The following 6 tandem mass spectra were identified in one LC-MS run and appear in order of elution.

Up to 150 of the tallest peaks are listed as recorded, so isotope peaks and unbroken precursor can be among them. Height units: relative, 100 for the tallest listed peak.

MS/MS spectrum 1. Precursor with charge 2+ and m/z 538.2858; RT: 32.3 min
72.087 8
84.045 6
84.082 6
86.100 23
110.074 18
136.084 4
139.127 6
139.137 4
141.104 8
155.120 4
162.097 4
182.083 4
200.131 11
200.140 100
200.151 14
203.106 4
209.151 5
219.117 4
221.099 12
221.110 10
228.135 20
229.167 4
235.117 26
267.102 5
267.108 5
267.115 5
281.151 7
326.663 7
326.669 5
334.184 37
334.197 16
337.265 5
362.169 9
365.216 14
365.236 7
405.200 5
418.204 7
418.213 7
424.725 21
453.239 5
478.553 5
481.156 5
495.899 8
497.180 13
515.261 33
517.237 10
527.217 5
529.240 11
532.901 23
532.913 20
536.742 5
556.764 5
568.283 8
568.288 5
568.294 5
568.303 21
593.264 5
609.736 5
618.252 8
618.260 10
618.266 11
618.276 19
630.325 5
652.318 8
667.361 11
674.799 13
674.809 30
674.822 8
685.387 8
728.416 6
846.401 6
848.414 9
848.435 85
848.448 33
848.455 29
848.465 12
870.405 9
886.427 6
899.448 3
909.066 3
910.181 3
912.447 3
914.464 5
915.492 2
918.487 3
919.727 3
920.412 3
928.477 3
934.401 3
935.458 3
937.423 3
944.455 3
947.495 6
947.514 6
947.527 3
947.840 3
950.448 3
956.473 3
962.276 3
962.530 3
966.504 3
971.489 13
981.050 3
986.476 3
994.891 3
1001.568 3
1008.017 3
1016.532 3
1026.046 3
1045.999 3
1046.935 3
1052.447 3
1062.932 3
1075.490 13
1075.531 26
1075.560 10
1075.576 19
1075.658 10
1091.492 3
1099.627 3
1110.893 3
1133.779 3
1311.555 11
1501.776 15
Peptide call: NIPVHPHVY
ID confidence: high, 99%
Formula: C51H74N14O12; Matched intensity: 27%
Ions assigned:
- 200.140: a2
- 848.435: y7
- 515.261: y4
- 424.725: y7²⁺
- 568.303: internal-PVHPH
- 228.135: b2
- 110.074: imm H
- 652.318: y5
- 418.204: y3
- 326.663: y5²⁺
- 281.151: y2
- 182.083: y1

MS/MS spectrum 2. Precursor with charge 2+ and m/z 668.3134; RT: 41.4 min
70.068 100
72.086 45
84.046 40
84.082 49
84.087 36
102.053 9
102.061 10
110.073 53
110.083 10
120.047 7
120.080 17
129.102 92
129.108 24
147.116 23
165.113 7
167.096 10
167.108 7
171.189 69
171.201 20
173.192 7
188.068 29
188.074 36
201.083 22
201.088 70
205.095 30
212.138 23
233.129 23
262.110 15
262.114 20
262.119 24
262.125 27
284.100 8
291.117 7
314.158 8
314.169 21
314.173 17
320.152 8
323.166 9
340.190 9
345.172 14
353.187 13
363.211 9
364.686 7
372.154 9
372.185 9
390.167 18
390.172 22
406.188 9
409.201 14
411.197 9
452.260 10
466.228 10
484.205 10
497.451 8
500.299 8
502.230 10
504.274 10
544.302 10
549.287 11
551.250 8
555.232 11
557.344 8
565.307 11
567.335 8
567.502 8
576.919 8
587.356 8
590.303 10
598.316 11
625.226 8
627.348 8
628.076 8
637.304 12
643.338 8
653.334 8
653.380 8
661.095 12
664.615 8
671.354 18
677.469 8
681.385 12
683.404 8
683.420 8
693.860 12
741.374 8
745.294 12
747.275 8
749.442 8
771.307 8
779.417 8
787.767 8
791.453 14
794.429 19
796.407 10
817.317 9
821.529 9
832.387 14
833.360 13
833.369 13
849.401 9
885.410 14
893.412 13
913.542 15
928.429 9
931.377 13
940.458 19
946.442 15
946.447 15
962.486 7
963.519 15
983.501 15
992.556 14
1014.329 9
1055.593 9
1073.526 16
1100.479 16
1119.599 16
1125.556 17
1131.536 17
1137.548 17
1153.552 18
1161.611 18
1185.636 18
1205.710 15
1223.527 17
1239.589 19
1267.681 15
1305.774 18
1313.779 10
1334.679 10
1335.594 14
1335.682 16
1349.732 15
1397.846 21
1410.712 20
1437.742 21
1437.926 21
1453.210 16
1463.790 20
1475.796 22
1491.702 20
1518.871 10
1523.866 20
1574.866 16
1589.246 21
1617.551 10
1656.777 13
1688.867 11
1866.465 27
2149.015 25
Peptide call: AELEM(+15.99)KDIQGW
ID confidence: fairly high, 90%
Formula: C58H90N14O20S; Matched intensity: 12%
Ions assigned:
- 201.088: b2
- 84.082: imm K-NH3
- 205.095: y1
- 262.119: y2
- 390.172: y3
- 314.173: b3
- 1131.536: b10
- 946.447: b8
- 893.412: y7
- 833.369: b7
- 928.429: b8-H2O
- 364.686: y6-H2O²⁺

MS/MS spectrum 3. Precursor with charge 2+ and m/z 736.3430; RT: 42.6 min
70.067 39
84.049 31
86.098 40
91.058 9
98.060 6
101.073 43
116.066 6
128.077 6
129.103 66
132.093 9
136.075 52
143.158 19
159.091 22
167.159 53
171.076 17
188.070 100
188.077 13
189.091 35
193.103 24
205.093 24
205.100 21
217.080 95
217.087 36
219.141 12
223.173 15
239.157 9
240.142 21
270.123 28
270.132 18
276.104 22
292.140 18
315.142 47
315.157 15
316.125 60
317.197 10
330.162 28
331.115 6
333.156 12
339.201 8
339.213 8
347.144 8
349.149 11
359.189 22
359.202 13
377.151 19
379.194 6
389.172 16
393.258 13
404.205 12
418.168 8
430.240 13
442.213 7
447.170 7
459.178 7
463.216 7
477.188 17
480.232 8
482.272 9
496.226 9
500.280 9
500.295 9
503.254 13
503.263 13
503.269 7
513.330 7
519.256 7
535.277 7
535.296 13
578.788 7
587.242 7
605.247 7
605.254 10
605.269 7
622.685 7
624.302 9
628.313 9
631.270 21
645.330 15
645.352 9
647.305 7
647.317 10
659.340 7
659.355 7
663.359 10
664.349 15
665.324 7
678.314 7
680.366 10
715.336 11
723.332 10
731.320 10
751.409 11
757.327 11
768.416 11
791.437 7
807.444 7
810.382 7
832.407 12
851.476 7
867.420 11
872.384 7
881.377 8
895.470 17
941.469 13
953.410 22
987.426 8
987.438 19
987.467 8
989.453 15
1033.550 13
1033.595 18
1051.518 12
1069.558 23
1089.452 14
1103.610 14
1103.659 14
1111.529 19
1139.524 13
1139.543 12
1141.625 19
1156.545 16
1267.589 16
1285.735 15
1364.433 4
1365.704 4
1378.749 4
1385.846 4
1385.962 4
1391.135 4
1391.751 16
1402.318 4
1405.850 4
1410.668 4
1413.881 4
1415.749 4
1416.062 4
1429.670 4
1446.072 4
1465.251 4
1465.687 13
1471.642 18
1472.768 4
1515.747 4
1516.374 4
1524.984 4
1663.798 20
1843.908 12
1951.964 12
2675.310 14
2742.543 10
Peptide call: SELM(+15.99)QKVSGYQW
ID confidence: high, 99%
Formula: C65H98N16O21S; Matched intensity: 24%
Ions assigned:
- 217.080: b2
- 316.125: y2-NH3
- 136.075: imm Y
- 315.142: y2-H2O
- 86.098: imm L/I
- 330.162: b3
- 159.091: imm W
- 205.100: y1
- 1111.529: a10
- 1267.589: b11
- 503.263: internal-M(+15.99)QKV
- 1139.543: b10
- 832.407: b7
- 333.156: y2
- 768.416: b7-CH4SO
- 349.149: internal-GYQ
- 867.420: y7
- 715.336: b6-H2O
- 605.254: b5
- 628.313: y10²⁺
- 496.226: y3
- 480.232: b9-NH3²⁺
- 587.242: b5-H2O

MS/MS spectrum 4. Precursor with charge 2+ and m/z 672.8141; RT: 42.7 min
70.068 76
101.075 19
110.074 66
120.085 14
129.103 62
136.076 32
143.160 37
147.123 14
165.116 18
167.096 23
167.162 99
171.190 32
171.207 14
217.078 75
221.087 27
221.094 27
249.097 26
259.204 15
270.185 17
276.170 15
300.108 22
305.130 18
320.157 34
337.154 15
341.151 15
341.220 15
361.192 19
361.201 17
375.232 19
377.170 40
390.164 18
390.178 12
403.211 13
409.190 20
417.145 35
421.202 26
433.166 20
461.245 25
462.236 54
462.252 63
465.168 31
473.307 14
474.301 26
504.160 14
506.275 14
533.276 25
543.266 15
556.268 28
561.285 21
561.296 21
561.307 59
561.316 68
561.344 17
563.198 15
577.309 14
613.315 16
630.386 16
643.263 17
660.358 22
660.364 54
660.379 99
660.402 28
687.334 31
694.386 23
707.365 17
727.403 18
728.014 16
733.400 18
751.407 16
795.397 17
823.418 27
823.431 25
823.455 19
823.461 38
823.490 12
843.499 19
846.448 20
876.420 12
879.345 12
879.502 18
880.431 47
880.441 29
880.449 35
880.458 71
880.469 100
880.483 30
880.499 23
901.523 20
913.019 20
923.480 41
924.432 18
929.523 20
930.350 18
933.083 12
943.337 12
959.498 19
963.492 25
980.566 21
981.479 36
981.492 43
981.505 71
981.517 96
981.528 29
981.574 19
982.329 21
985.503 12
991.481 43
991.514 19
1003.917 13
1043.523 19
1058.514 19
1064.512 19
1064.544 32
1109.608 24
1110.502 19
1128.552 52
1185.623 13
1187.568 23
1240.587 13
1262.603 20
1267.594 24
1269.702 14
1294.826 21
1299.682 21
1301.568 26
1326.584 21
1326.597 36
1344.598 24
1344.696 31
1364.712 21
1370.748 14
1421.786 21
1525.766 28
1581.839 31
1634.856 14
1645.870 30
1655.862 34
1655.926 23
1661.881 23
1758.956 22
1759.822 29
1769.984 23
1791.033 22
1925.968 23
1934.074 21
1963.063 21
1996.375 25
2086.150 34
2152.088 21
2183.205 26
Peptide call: SEM(+15.99)TGYVVTRW
ID confidence: high, 99%
Formula: C59H89N15O19S; Matched intensity: 17%
Ions assigned:
- 880.469: y7
- 660.379: y5
- 981.517: y8
- 217.078: b2
- 561.316: y4
- 462.252: y3
- 1128.552: y9
- 136.076: imm Y
- 465.168: b4
- 556.268: y9-NH3²⁺
- 963.492: y8-H2O
- 823.455: y6
- 361.201: y2
- 1240.587: y10-NH3

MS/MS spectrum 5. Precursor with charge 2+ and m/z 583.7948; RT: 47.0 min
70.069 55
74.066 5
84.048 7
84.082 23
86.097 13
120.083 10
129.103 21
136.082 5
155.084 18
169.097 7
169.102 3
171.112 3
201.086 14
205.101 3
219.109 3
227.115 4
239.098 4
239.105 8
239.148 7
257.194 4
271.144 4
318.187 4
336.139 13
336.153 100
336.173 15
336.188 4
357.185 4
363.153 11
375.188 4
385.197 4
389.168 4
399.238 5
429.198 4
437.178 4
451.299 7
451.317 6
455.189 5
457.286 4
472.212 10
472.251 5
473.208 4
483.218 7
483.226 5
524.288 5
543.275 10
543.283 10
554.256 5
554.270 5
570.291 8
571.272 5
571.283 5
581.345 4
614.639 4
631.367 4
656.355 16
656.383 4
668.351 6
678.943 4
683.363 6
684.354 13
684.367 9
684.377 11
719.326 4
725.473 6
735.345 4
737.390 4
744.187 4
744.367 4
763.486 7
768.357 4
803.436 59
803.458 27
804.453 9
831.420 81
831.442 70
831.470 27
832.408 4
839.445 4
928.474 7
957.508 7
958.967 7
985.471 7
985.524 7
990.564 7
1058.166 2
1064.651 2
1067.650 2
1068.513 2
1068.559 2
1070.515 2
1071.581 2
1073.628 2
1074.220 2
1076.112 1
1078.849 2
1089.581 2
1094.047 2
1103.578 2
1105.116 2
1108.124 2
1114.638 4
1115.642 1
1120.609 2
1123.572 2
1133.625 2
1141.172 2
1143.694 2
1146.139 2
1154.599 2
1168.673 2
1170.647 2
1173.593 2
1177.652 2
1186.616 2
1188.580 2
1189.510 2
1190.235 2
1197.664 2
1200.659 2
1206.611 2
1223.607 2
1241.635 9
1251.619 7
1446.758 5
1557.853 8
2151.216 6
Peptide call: AERDVLFPGY
ID confidence: high, 99%
Formula: C54H79N13O16; Matched intensity: 32%
Ions assigned:
- 336.153: y3
- 831.442: b7
- 803.436: a7
- 201.086: b2
- 86.097: imm L/I
- 120.083: imm F
- 472.212: b4
- 684.367: b6
- 239.105: y2
- 985.524: b9
- 957.508: a9
- 928.474: b8
- 554.256: b5-NH3
- 571.283: b5
- 455.189: b4-NH3
- 483.226: y4
- 357.185: b3

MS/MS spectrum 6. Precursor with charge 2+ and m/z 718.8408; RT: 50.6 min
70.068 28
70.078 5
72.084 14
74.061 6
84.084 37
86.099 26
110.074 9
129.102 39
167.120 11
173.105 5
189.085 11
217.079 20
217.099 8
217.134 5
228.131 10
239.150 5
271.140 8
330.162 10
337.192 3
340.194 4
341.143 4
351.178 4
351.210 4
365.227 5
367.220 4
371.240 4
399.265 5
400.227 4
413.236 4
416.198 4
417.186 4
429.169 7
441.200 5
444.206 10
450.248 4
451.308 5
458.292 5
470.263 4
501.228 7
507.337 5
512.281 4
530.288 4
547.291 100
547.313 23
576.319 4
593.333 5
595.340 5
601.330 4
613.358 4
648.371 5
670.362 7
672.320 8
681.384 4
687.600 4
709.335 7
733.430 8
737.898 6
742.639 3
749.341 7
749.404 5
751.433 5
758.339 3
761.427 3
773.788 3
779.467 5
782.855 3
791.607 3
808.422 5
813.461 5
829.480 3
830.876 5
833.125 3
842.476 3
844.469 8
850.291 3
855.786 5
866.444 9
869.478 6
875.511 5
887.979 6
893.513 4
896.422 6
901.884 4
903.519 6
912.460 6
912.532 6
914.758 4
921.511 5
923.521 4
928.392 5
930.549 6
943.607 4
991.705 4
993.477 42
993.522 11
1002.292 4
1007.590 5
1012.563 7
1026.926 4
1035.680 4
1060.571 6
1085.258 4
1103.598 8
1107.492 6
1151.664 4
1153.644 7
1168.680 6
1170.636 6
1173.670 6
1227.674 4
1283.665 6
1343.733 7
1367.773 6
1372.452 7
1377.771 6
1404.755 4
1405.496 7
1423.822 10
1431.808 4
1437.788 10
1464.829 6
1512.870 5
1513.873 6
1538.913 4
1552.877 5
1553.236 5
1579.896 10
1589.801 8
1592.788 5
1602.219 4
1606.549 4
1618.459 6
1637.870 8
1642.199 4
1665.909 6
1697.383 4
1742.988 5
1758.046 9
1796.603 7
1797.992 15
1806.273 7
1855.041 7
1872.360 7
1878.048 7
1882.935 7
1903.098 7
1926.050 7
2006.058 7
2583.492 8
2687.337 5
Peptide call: SELNPFSDPRQF
ID confidence: fairly high, 90%
Formula: C64H93N17O21; Matched intensity: 22%
Ions assigned:
- 547.291: y4
- 993.477: y8
- 86.099: imm L/I
- 217.079: b2
- 189.085: a2
- 444.206: b4
- 330.162: b3
- 749.341: y6
- 1107.492: y9
- 896.422: y7
- 450.248: y3
- 758.339: b7-NH3

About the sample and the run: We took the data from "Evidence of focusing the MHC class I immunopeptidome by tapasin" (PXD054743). Species: Homo sapiens. The study asks whether the peptide-editing chaperone tapasin focuses the MHC class I peptide repertoire toward high-affinity ligands. MHC class I peptides were eluted from 721.220 cells engineered to express tapasin and one of three closely related allomorphs: HLA-B*44:02 (tapasin dependent), HLA-B*44:05 (tapasin independent) or HLA-B*44:05 W147A (tapasin dependent). The peptides of each line were fractionated into pools and analysed by mass spectrometry. Conditions of this sample: strain: LCL 721.220; material: B-lymphoblast cell line; genotype: HLA-B*44:02 with tapasin; extract: MHC class I immunoaffinity purified peptides, acid eluted; fraction: 2. Which protease was used? None; the peptides were measured undigested. The data come from TripleTOF 5600.